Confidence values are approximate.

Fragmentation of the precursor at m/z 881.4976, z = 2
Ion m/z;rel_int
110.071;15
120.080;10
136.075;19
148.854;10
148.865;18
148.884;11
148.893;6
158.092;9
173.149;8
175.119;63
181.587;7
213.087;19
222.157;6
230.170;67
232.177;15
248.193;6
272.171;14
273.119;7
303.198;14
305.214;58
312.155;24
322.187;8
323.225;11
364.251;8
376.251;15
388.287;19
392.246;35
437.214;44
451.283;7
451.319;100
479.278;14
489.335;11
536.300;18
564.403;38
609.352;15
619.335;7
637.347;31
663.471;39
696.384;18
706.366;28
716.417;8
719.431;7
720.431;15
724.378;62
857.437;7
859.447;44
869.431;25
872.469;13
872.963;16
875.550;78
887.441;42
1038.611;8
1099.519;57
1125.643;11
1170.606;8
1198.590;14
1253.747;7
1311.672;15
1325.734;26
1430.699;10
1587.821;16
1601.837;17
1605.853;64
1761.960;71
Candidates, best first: {"[TMTpro]-SSGTSYPDVLK[TMTpro]": "very strong, 99%"}
Modifications: a TMTpro tag on the N-terminus and a TMTpro tag on K11; Monoisotopic mass: 1760.9806 Da; Precursor error: +0.0 ppm; Matched intensity: 55%; Bonds covered: 9 of 10; Taxon: Bos taurus; Neutral mass: 1760.981 Da
Assigned peaks: 136.075 [immonium Y] | 213.087 [internal PD] | 305.214 [cleaved tag] | 312.155 [internal PDV] | 364.251 [a1] | 392.246 [b1] | 451.283 [a2] | 451.319 [y1] | 479.278 [b2] | 536.300 [b3] | 564.403 [y2] | 609.352 [a4] | 619.335 [b4-18] | 637.347 [b4] | 663.471 [y3] | 696.384 [a5] | 706.366 [b5-18] | 724.378 [b5] | 859.447 [a6] | 869.431 [b6-18] | 875.550 [y5] | 887.441 [b6] | 1038.611 [y6] | 1099.519 [b8] | 1125.643 [y7] | 1198.590 [b9] | 1311.672 [b10]

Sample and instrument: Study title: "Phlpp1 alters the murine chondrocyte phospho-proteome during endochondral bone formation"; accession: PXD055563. The sample originates from Mus musculus. Conditions of this sample: material: chondrocytes; extract: total protein (unenriched); fraction: 05. Proteolytic enzyme: trypsin. Source instrument: Orbitrap Fusion Lumos.